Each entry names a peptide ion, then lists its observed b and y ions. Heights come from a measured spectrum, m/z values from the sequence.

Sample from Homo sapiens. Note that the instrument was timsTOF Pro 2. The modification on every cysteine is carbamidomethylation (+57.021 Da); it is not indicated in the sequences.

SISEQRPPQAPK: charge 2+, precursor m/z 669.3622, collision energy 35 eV
244.166=999 "y(2)";315.203=839 "y(3)";
637.367=789 "y(6)";701.358=888 "b(6)";
793.468=611 "y(7)";921.526=833 "y(8)";
1023.522=561 "b(9)";1050.569=376 "y(9)";
1094.559=345 "b(10)";1137.601=247 "y(10)"

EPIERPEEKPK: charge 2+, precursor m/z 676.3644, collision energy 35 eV
244.166=999 "y(2)";469.229=439 "b(4)";
501.303=655 "y(4)";625.330=353 "b(5)";
851.426=534 "b(7)";980.468=542 "b(8)";
1012.542=740 "y(8)";1108.563=999 "b(9)"

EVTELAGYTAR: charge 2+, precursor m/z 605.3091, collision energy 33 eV
229.118=134 "b(2)";459.209=204 "b(4)";
510.267=181 "y(4)";567.289=349 "y(5)";
638.326=999 "y(6)";751.410=156 "y(7)";
880.452=505 "y(8)";981.500=229 "y(9)"

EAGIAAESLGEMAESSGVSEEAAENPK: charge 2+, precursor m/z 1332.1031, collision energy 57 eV
513.267=657 "b(6)";558.288=999 "y(5)";
758.368=254 "y(7)";974.443=464 "y(9)";
1689.764=754 "b(18)"

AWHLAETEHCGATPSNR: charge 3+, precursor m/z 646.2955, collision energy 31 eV
395.183=999 "b(3)";473.247=573 "y(4)";
500.225=603 "y(9)^2";508.267=335 "b(4)";
564.746=796 "y(10)^2";579.304=441 "b(5)";
615.270=416 "y(11)^2";618.267=568 "b(10)^2";
645.331=294 "y(6)";646.777=796 "b(11)^2";
679.791=568 "y(12)^2";702.353=563 "y(7)";
715.310=882 "y(13)^2";771.852=66 "y(14)^2";
809.394=482 "b(7)";840.381=390 "y(15)^2";
862.384=431 "y(8)";938.437=477 "b(8)";
999.443=629 "y(9)";1128.485=431 "y(10)"

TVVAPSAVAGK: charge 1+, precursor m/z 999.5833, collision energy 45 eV
371.229=999 "b(4)";445.277=891 "y(5)";
555.314=465 "b(6)";629.362=798 "y(7)";
700.399=666 "y(8)";725.419=434 "b(8)";
796.456=256 "b(9)";799.467=565 "y(9)"

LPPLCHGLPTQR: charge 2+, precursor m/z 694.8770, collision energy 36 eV
501.278=466 "y(4)";581.312=607 "b(5)";
671.383=651 "y(6)";718.370=584 "b(6)";
775.392=621 "b(7)";808.442=999 "y(7)";
888.476=577 "b(8)";968.473=674 "y(8)";
1178.610=533 "y(10)"

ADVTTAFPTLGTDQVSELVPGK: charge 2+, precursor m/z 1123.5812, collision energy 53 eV
301.187=119 "y(3)";387.187=669 "b(4)";
400.255=504 "y(4)";488.235=436 "b(5)";
513.340=529 "y(5)";559.272=364 "b(6)";
706.341=999 "b(7)";729.414=491 "y(7)";
803.393=584 "b(8)";904.441=296 "b(9)";
956.541=245 "y(9)";1017.525=656 "b(10)";
1071.568=351 "y(10)";1229.637=288 "y(12)";
1290.621=80 "b(13)";1342.721=216 "y(13)";
1443.769=372 "y(14)";1540.822=305 "y(15)";
1687.890=195 "y(16)"